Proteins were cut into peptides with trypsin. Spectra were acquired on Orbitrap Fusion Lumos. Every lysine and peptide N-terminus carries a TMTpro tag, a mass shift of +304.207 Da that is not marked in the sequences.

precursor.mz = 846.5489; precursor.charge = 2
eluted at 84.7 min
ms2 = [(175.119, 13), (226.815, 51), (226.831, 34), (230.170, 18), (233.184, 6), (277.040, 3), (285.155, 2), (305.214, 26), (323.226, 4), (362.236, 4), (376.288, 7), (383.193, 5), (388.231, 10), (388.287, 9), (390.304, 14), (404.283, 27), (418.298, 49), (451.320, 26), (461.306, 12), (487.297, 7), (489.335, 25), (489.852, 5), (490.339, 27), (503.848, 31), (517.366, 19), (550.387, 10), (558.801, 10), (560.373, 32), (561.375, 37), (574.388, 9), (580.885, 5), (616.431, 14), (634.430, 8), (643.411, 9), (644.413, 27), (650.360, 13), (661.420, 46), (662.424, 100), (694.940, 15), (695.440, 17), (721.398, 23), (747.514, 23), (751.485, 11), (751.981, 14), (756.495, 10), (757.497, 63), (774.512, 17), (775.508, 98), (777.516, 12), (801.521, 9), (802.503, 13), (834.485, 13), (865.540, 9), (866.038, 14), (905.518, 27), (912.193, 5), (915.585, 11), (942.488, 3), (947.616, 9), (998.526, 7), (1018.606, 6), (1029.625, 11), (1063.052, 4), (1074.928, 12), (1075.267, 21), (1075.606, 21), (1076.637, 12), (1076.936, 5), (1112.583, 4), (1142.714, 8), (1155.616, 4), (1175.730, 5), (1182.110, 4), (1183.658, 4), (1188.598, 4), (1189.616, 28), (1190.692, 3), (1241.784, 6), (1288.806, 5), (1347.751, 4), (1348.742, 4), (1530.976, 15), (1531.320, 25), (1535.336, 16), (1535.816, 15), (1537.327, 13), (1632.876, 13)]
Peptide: VIVEGINLVK
Confidence in the match: probable, 90%
Mods: only the fixed ones; Molecular formula: C66[13C]14H140N14[15N]4O20; Monoisotopic mass: 1691.0842 Da; Mass error: -0.6 ppm; Share of listed intensity explained: 14%; Bond coverage: 9 of 9; Precursor neutral mass: 1691.083 Da
Matched peaks:
  451.320 y(1)
  550.387 y(2)
  777.516 y(4)
  947.616 y(6)
  1175.730 y(8)
  1288.806 y(9)
  404.283 b(1)
  517.366 b(2)
  616.431 b(3)
  802.503 b(5)
  915.585 b(6)
  1029.625 b(7)
  1142.714 b(8)
  1241.784 b(9)
  376.288 a(1)
  305.214 cleaved tag